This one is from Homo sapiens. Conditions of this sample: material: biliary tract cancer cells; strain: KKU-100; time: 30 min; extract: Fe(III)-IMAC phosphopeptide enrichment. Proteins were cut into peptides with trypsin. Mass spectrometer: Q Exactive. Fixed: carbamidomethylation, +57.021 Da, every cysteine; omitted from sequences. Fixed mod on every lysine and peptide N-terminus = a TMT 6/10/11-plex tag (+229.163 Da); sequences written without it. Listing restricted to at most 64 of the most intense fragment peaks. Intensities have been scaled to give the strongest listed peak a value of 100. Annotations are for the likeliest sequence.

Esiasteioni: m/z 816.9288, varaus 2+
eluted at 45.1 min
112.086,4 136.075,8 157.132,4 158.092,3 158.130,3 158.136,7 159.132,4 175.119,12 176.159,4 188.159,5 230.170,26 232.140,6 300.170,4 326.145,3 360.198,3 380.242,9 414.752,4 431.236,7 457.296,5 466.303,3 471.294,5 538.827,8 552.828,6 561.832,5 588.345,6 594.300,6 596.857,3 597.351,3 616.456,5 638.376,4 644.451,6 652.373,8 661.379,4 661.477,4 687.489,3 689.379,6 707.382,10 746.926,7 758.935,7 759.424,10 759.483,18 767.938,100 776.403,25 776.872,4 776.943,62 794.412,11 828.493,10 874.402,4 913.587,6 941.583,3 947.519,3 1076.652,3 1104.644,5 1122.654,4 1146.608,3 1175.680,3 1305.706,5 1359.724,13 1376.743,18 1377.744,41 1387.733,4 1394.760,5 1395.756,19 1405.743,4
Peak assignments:
  175.119 y1+
  232.140 y2+
  360.198 y3+
  431.236 y4+
  594.300 y5+
  707.382 y6+
  644.451 b2+
  759.483 b3+
  158.092 y1-NH3+
  776.403 y7-H3PO4+
  828.493 b4-H3PO4+
  941.583 b5-H3PO4+
  471.294 b5-H3PO4++
  1104.644 b6-H3PO4+
  552.828 b6-H3PO4++
  1175.680 b7-H3PO4+
  588.345 b7-H3PO4++
  652.373 b8-H3PO4++
  616.456 a2+
  767.938 p-H3PO4++
  112.086 R-NH3 immonium
  136.075 Y immonium
  230.170 tag ion
Possible sequences:
* GKDS[Phospho]LYAQGR (prob. 99%)
Modifications: phosphorylation on S4; Molecular formula: C62[13C]8H116N17[15N]2O23P; Theoretical neutral mass: 1631.8438 Da; Precursor error: -0.5 ppm; Matched intensity: 47%; Protein: Ribosomal protein eL42-like (RPL36AL, Q969Q0); Location: 29-38; Residues whose order the peaks leave open: G1-K2